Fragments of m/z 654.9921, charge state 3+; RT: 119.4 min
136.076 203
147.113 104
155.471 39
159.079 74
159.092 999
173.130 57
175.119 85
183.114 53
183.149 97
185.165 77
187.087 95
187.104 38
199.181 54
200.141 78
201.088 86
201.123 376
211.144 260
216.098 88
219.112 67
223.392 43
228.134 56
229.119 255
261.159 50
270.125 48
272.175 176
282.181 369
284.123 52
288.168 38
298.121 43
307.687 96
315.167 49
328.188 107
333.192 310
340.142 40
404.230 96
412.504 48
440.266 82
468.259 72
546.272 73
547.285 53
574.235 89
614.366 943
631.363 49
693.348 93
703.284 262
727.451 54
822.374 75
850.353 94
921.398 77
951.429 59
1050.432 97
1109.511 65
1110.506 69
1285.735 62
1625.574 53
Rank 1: HSYWEFAEWIPLAWK
ID confidence: 0.99
Modifications: none
Calculated monoisotopic mass: 1961.9465 Da
Precursor error: +4.1 ppm
Backbone bonds with an ion: 10 of 14
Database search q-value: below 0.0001
Protein: General transcription factor 3C polypeptide 2 (GTF3C2, Q8WUA4)
Location: 322-336
Taxon: Homo sapiens
What each peak is: 136.076 = Y immonium | 147.113 = y(1) | 159.092 = W immonium | 183.149 = int. IP-CO | 201.088 = int. AE | 211.144 = int. IP | 219.112 = int. FA | 282.181 = int. PLA | 307.687 = y(5)++ | 333.192 = y(2) | 404.230 = y(3) | 468.259 = int. PLAW | 574.235 = b(4) | 614.366 = y(5) | 703.284 = b(5) | 727.451 = y(6) | 850.353 = b(6) | 921.398 = b(7) | 1050.432 = b(8)

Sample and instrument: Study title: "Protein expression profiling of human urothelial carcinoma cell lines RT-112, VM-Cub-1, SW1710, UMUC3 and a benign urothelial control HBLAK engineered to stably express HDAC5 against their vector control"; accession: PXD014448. The sample was taken from Homo sapiens. Experimental condition: strain: SW1710; material: cultured cells; genotype: HDAC5 overexpression (lentiviral); health: urothelial carcinoma; medium: DMEM GlutaMAX with 10% fetal calf serum. Cleaved with trypsin. MS instrument: Q Exactive | fragmentation: HCD.